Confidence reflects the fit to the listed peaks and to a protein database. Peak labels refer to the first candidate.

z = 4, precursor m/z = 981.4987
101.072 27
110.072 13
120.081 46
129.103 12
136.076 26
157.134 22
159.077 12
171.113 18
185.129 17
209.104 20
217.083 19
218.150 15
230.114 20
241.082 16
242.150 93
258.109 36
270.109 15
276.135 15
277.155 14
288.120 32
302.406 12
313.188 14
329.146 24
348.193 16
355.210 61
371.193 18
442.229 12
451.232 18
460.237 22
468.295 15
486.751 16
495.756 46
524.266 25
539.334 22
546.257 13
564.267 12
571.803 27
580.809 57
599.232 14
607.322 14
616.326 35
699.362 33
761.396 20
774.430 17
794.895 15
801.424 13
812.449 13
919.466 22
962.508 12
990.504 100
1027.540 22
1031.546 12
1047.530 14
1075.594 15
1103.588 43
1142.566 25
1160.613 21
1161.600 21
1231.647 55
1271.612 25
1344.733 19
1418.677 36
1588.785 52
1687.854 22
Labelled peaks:
218.15	y2
355.21	y3
468.30	y4
539.33	y5
699.36	y6
812.45	y7
1027.54	y9
1142.57	y10
1271.61	y11
1418.68	y12
1588.79	y14
794.90	y14(2+)
1687.85	y15
217.08	b2
761.40	b6
919.47	b8
460.24	b8(2+)
990.50	b9
495.76	b9(2+)
1103.59	b10
1160.61	b11
580.81	b11(2+)
1231.65	b12
616.33	b12(2+)
1344.73	b13
801.42	b15(2+)
129.10	y1-H2O
451.23	b8-H2O(2+)
486.75	b9-H2O(2+)
571.80	b11-H2O(2+)
607.32	b12-H2O(2+)
962.51	a9
1075.59	a10
157.13	int(AI-CO)
159.08	int(SA)
171.11	int(IG)
185.13	int(AI)
209.10	int(HA)
230.11	int(SAA)
242.15	int(LQ)
258.11	int(QE)
270.11	int(EAS-H2O)
276.14	int(FQ)
277.16	int(YL)
288.12	int(EAS)
313.19	int(ALQ)
329.15	int(QEA)
348.19	int(AYL)
371.19	int(LQE)
442.23	int(ALQE)
101.07	Imm-Q
110.07	Imm-H
120.08	Imm-F
136.08	Imm-Y
Ranking:
1. TDLRFQSAAIGALQEASEAYLVGLFEDTNLC[Carbamidomethyl]AIHAK: high, 99%
Elemental formula: C173H272N46O56S
Monoisotopic mass: 3921.9571 Da
Share of listed intensity explained: 90%
Bond coverage: 21 of 35
Protein match: Histone H3.3 (H3-3A, P84243)
Position in protein: 81-116
Species: Homo sapiens
Measured neutral mass: 3921.966 Da

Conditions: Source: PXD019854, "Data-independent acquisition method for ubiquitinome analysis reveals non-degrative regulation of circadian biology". Source organism: Homo sapiens. Sample conditions: strain: U2OS; material: cells; treatment: MG132 (proteasome inhibitor); dose: 10 µM; time: 4 h; medium: DMEM with 10% fetal bovine serum; extract: diGly (K-ε-GG) antibody enrichment; fraction: pool P2. Cleaved with trypsin. Spectra were recorded on Q Exactive using HCD fragmentation.